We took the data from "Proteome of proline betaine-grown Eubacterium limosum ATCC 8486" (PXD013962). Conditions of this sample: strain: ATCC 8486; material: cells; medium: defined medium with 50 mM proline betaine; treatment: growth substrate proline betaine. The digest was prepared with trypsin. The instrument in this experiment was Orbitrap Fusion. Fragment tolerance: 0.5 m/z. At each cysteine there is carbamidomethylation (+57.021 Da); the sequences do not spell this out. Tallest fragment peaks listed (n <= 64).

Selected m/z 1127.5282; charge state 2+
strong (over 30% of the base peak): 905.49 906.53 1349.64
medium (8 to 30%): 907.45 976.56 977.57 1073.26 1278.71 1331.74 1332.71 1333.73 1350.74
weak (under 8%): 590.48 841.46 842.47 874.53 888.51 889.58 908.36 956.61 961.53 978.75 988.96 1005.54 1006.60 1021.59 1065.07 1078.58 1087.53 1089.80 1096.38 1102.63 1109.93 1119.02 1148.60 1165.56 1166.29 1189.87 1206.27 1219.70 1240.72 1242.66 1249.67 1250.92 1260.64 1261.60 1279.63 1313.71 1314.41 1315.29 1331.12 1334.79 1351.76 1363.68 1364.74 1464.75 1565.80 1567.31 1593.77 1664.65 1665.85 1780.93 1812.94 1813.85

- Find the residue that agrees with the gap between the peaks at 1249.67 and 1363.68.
  The peaks are 114.01 apart, matching asparagine (N) with residue mass 114.04.

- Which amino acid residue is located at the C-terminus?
  Lysine, K.

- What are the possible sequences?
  {"VISAASCTTNCLAPM(+15.99)ADTLNK": "secure"}

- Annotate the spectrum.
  [(590.48, "y5"), (888.51, "y8-NH3"), (889.58, "y8-NH3 13C"), (905.49, "y8"), (906.53, "y8 13C"), (976.56, "y9"), (977.57, "y9 13C"), (1005.54, "b10"), (1006.60, "b10 13C"), (1021.59, "y19^2"), (1148.60, "b11-NH3"), (1165.56, "b11"), (1249.67, "y11"), (1260.64, "b12-H2O"), (1278.71, "b12"), (1279.63, "b12 13C"), (1331.74, "b13-H2O"), (1332.71, "b13-H2O 13C"), (1349.64, "b13"), (1350.74, "b13 13C"), (1363.68, "y12"), (1364.74, "y12 13C"), (1464.75, "y13"), (1593.77, "b15"), (1812.94, "y16"), (1813.85, "y16 13C")]

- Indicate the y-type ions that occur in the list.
  y5, y8, y9, y11, y12, y13, y16 and y19.